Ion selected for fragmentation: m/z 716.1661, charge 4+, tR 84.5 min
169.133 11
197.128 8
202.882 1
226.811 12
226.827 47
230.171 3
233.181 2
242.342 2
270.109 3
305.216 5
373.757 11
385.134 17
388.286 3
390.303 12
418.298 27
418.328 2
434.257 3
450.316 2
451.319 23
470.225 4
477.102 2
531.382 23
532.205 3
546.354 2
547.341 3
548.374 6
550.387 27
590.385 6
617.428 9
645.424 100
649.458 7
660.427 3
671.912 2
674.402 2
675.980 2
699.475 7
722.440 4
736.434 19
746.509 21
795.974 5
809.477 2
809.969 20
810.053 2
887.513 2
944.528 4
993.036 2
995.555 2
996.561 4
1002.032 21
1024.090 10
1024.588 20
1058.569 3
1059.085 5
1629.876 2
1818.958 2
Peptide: [TMTpro]-ELLSK[TMTpro]YEFPGDDIPVVK[TMTpro]
Match confidence: 99%
Modified residues: a TMTpro tag on the N-terminus, a TMTpro tag on K5 and a TMTpro tag on K17 | Formula: C115[13C]21H216N22[15N]6O37 | Calculated monoisotopic mass: 2860.6408 Da | Error: -1.9 ppm | Bonds covered: 13 of 16 | Residues the ladder does not order: S4-K5, P9-D11
Peaks accounted for:
451.32	y1
550.39	y2
649.46	y3
746.51	y4
373.76	y4^2
434.26	b1
547.34	b2
660.43	b3
590.39	b5^2
671.91	b6^2
736.43	b7^2
809.97	b8^2
944.53	b11^2
1002.03	b12^2
1058.57	b13^2
993.04	b12-H2O^2
270.11	internal PGD
385.13	internal PGDD
305.22	tag ion

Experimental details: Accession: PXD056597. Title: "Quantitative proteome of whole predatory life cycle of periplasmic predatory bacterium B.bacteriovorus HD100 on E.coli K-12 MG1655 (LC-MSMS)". Sample origin: Bdellovibrio bacteriovorus HD100. The sample: strain: HD100 and K-12 MG1655; material: cell pellet; genotype: wild type; medium: Ca/HEPES buffer. enzyme=trypsin. Source instrument: Orbitrap Fusion Lumos.